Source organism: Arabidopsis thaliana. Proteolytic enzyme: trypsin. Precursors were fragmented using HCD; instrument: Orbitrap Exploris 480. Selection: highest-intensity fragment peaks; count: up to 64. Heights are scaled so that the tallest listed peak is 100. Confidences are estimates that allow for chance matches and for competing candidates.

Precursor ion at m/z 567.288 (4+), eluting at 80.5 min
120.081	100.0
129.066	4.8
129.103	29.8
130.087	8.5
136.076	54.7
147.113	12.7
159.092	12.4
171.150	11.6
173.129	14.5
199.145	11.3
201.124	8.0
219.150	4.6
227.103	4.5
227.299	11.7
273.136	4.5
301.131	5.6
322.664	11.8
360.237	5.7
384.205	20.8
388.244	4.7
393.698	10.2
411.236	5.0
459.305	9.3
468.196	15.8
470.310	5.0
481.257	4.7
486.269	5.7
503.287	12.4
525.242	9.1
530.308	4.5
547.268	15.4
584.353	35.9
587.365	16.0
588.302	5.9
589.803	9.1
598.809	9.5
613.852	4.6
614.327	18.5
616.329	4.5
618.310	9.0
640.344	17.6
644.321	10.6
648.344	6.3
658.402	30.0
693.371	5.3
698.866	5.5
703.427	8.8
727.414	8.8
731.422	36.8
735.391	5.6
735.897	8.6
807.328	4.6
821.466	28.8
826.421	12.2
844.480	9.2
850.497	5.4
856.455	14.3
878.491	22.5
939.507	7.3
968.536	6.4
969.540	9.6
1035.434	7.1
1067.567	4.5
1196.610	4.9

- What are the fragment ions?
  y1: 147.113
y4: 503.287
y5: 640.344
y6: 826.421
y7: 939.507
y8: 1067.567
y9: 1196.610
y9^2: 598.809
y10^2: 648.344
y11^2: 698.866
b3: 384.205
b4: 547.268
b5: 644.321
b5^2: 322.664
y1-18: 129.103
y1-17: 130.087
y9-18^2: 589.803
a2: 219.150
a5: 616.329
internal TV-28: 173.129
internal TV: 201.124
internal PE: 227.103
internal HY-28: 273.136
internal HY: 301.131
imm F: 120.081
imm Y: 136.076
imm W: 159.092

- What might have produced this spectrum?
  1. FVHYPPETVEQLWHENLK - firm, 99%